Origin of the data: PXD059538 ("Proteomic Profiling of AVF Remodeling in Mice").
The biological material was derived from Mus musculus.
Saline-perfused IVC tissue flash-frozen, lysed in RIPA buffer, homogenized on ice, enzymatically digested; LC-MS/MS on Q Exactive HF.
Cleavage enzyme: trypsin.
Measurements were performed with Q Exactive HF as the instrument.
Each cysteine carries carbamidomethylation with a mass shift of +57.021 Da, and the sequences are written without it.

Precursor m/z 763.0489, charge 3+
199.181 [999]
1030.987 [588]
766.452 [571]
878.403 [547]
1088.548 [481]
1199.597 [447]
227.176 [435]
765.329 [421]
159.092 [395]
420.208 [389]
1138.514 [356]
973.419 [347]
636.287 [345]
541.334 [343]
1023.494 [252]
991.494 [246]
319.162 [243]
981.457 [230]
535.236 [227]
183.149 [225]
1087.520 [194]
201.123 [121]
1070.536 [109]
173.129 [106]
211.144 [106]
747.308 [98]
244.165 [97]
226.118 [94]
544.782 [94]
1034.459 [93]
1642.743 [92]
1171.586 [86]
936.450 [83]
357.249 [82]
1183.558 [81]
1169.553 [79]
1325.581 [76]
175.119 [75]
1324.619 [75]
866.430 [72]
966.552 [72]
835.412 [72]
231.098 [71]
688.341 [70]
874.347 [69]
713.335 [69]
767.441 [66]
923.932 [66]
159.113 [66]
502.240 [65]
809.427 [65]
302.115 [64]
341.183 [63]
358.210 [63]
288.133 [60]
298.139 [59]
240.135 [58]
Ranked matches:
#1 LLVDDDRGVSEPLLETDTGDK (prob. 99%)
Modifications: none
Chemical formula: C96H159N25O39
Precursor mass error: +0.9 ppm
Intensity explained: 60%
Cleavages seen: 14 of 20
Neutral mass: 2286.125 Da
Fragment assignments: y3 319.162 | y4 420.208 | y5 535.236 | y6 636.287 | y7 765.329 | y8 878.403 | y9 991.494 | y10 1088.548 | y10^2 544.782 | y16^2 866.430 | y17^2 923.932 | y18^2 981.457 | y19^2 1030.987 | y20^2 1087.520 | b2 227.176 | b10 1070.536 | b11 1199.597 | y7-18 747.308 | b7-18 809.427 | a2 199.181 | internal-PL-28 183.149 | internal-PL 211.144 | internal-ET 231.098